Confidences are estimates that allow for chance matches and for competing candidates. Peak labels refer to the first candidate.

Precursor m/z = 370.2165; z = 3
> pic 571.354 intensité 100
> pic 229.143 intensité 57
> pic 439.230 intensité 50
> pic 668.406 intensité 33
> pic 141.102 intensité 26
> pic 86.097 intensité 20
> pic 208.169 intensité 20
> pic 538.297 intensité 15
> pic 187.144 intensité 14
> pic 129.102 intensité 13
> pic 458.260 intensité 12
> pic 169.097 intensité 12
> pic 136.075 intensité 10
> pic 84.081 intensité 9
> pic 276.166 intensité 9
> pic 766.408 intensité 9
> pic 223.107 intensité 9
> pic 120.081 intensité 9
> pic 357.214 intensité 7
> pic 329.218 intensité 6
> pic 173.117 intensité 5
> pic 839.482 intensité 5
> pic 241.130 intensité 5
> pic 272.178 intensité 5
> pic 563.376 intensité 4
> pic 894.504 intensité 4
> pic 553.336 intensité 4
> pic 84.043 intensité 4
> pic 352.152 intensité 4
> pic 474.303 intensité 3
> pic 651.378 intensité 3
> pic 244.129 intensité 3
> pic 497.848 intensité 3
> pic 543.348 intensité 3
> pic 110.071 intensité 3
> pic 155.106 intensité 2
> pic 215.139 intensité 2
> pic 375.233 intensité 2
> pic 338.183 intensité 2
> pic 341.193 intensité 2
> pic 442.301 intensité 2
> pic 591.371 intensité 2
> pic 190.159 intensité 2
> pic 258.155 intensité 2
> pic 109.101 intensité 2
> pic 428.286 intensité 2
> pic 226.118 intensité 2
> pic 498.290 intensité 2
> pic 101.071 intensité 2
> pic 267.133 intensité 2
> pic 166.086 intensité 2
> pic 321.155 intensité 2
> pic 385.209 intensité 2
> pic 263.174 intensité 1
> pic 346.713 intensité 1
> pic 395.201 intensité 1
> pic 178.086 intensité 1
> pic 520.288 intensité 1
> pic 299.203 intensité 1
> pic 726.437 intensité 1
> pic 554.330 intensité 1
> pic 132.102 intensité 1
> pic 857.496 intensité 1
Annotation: 338.183 (y2 +RY), 439.230 (y3 +T), 538.297 (y4 +V), 651.378 (y5 +I), 766.408 (y6 +D), 894.504 (y7 +K), 215.139 (b2 +TI), 458.260 (b4 +KD), 321.155 (y2-NH3), 520.288 (y4-H2O), 553.336 (b5-H2O), 187.144 (a2), 244.129 (int KD), 258.155 (int TR), 357.214 (int IKD), 84.081 (immonium K-NH3), 86.097 (immonium L/I), 136.075 (immonium Y)
Leading candidate: TIKDIVTRY
P(correct): 99%
Mods: none
Calculated monoisotopic mass: 1107.6288 Da
Bonds covered: 6 of 8
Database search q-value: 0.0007
Protein's organism: Homo sapiens
Observed mass: 1107.628 Da
Order taken from the database: T1-I2, R8-Y9

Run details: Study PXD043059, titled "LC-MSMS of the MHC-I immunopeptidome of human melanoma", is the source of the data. The sample analysed here came from Homo sapiens. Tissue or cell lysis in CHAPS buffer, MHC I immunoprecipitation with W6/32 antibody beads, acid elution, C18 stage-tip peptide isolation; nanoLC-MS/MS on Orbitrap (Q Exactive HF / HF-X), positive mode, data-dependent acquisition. Conditions of this sample: extract: MHC class I immunoprecipitated peptides. These are peptides measured without any protease digest.